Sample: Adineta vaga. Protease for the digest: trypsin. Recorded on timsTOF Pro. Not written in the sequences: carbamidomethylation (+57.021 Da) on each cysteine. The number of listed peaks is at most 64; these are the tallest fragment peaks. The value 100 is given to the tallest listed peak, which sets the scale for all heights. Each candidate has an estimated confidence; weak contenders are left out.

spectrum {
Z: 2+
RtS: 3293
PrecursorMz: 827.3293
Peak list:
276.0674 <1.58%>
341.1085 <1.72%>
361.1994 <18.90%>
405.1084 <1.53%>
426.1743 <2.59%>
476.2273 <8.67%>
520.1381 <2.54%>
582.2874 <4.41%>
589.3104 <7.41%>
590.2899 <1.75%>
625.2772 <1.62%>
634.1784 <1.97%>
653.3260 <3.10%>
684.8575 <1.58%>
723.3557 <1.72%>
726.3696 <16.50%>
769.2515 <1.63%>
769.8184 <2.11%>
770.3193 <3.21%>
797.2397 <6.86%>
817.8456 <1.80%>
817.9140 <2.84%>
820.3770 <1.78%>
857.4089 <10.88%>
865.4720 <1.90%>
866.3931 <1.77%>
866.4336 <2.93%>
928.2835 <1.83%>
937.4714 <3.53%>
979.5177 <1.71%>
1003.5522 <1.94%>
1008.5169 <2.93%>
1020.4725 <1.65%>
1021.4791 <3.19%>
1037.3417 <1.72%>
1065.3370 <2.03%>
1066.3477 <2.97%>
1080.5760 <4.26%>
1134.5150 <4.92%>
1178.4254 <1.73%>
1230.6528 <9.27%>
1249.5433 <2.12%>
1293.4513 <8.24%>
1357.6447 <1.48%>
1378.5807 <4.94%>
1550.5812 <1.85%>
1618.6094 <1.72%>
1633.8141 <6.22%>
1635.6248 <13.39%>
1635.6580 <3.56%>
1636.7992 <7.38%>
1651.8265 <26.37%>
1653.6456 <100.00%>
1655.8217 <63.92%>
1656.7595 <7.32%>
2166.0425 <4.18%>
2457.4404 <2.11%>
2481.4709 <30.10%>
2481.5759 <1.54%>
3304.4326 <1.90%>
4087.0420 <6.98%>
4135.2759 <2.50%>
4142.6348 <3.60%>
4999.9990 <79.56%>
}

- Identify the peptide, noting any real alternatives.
  DCEDNYMHIDWR
Estimated probability: 99%

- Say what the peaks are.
  276.07 is b(2), 361.20 is y(2), 405.11 is b(3), 476.23 is y(3), 520.14 is b(4), 589.31 is y(4), 625.28 is y(9)²⁺, 634.18 is b(5), 726.37 is y(5), 769.25 is a(6), 769.82 is y(11)²⁺, 770.32 is y(11)²⁺ 13C, 797.24 is b(6), 857.41 is y(6), 928.28 is b(7), 1020.47 is y(7), 1037.34 is a(8), 1065.34 is b(8), 1134.52 is y(8), 1178.43 is b(9), 1249.54 is y(9), 1293.45 is b(10), 1378.58 is y(10), 1653.65 is precursor